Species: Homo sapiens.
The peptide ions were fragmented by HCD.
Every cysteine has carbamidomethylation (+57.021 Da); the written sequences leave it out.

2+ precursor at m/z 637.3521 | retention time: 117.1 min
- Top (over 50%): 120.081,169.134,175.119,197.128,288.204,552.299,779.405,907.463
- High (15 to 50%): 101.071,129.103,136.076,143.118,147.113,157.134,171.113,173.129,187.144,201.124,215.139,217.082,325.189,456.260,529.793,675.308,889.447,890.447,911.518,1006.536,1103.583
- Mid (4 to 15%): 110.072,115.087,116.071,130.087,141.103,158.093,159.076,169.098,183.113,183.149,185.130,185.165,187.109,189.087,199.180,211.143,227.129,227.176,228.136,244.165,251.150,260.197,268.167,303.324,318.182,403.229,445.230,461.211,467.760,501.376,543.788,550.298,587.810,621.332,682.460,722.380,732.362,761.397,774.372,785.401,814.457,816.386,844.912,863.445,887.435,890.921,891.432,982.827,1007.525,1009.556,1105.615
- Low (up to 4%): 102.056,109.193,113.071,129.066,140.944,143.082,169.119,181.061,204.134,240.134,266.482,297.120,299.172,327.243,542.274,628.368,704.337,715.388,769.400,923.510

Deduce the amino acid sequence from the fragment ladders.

Precursor neutral mass is 1272.690 Da (m/z 637.3521, charge state 2+).

Reading the y ions from the C-terminus, with water plus a proton (19.018) as the start:
y1 175.119: +156.101 = R
y2 288.204: +113.085 = L/I
y3 403.229: +115.025 = D
y4 550.298: +147.069 = F
y5 621.332: +71.034 = A
y6 722.380: +101.048 = T
y7 779.405: +57.025 = G
y8 907.463: +128.058 = Q
y9 1006.536: +99.073 = V
y10 1103.583: +97.047 = P
MH+ exceeds the last y ion by 170.11, corresponding to a mass that would fit A + V, or G + L/I

b series from the N-terminal end, starting value H+ (1.007):
b2 171.113: +170.106 = a mass that would fit A + V, or G + L/I
b3 268.167: +97.054 = P

Sequence with mass gaps: {170.106}PVQGTAFDLR. Mass does not tell L from I, so L stands for either.

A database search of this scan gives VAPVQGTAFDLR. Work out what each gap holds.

VA weighs 170.106, for the gap of 170.106.
Peptide mass: 1272.683 Da (calculated).

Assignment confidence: 0.99
Ion assignments: {"175.119": "y1 +R", "288.204": "y2 +L", "403.229": "y3 +D", "550.298": "y4 +F", "621.332": "y5 +A", "722.380": "y6 +T", "779.405": "y7 +G", "907.463": "y8 +Q", "1006.536": "y9 +V", "1103.583": "y10 +P", "552.299": "y10++", "587.810": "y11++ +A", "171.113": "b2 +VA", "268.167": "b3 +P", "158.093": "y1-NH3", "761.397": "y7-H2O", "889.447": "y8-H2O", "890.447": "y8-NH3", "445.230": "y8-H2O++", "543.788": "y10-NH3++", "143.118": "a2", "141.103": "int AP-CO", "159.076": "int GT", "169.098": "int AP", "169.134": "int PV-CO", "197.128": "int PV", "228.136": "int VQ", "325.189": "int PVQ", "101.071": "imm(Q)", "120.081": "imm(F)"}